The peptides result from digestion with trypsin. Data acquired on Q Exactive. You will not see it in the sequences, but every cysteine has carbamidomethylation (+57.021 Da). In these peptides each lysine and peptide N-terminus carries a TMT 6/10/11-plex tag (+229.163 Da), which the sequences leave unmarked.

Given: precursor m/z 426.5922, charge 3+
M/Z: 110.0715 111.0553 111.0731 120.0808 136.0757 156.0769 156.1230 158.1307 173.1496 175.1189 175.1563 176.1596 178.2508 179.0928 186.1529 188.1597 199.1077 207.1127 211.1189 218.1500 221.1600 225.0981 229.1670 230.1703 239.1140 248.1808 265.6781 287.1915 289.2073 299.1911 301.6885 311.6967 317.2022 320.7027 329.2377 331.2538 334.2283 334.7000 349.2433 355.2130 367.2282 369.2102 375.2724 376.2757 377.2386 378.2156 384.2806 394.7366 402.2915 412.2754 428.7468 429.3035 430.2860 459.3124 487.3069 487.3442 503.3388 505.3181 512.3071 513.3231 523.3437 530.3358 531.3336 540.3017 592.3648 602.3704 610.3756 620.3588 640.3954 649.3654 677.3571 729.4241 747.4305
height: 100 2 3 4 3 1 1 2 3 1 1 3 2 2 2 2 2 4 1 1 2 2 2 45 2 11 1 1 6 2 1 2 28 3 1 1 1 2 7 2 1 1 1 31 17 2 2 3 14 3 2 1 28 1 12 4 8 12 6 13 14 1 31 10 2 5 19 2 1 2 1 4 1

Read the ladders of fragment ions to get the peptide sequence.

The uncharged mass of the precursor at m/z 426.5922 (3+) is 1276.755 Da.

y ions, from the C-terminus, starting at water plus a proton (19.018):
y1 376.2757: +357.2579 = K(+229.16)
y2 523.3437: +147.0680 = F
y3 610.3756: +87.0319 = S
y4 747.4305: +137.0549 = H
Delta mass, final y ion to intact peptide (MH+): 530.33 = a gap of unknown composition

Take a proton (1.007) as the start and read the b series from the N-terminus:
b1 317.2022: +316.1949 = S with the terminal +229.16
b2 430.2860: +113.0838 = L/I
b3 531.3336: +101.0476 = T

The peptide SITHSFK is the match, with a theoretical mass of 1276.755 Da. The masses do not tell L from I, so that choice is not read from the ladders.

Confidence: 95%
Next best: SLTHSFK (prob. 5%)
Fragment annotation under the best match:
imm. H	110.0715
imm. H+i	111.0731
imm. F	120.0808
TH-CO internal	211.1189
HS internal	225.0981
tag ion	230.1703
TH internal	239.1140
a1	289.2073
b1	317.2022
b4^2	334.7000
b5-H2O^2	369.2102
y1	376.2757
b5^2	378.2156
a2	402.2915
b2-H2O	412.2754
b2	430.2860
a3	503.3388
b3-H2O	513.3231
y2	523.3437
b3	531.3336
y3-H2O	592.3648
y3	610.3756
y4-H2O	729.4241
y4	747.4305